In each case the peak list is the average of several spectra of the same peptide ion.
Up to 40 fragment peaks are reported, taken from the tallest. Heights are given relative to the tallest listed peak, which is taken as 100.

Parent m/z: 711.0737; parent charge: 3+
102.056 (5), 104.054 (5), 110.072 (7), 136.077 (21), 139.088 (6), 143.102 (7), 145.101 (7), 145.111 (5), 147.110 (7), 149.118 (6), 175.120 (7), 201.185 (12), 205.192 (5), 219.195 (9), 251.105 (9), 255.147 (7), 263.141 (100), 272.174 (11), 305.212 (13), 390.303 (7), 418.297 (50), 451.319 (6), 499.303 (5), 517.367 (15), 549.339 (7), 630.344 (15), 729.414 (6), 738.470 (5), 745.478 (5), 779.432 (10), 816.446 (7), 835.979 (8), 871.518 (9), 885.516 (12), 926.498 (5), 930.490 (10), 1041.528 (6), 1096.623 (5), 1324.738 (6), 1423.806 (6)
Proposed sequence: [iTRAQ8plex]-IVIDSGVDSGRPIGVVPF
P(correct): 0.90
Other candidates: n/a
Chemical formula: C90[13C]7H159N24[15N]O28; Source protein: Tol-Pal system protein TolB (tolB, P0A855); Location: 25-42; Residues the ladder does not order: I3-D4, S5-G14, P17-F18
Fragment ions: 263.14 = y2, 305.21 = cleaved tag, 390.30 = a1, 418.30 = b1, 517.37 = b2, 745.48 = b4, 835.98 = b14(2+), 871.52 = b6-18, 885.52 = b15(2+)

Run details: The sample was obtained from Escherichia coli. Fragmentation mode: HCD.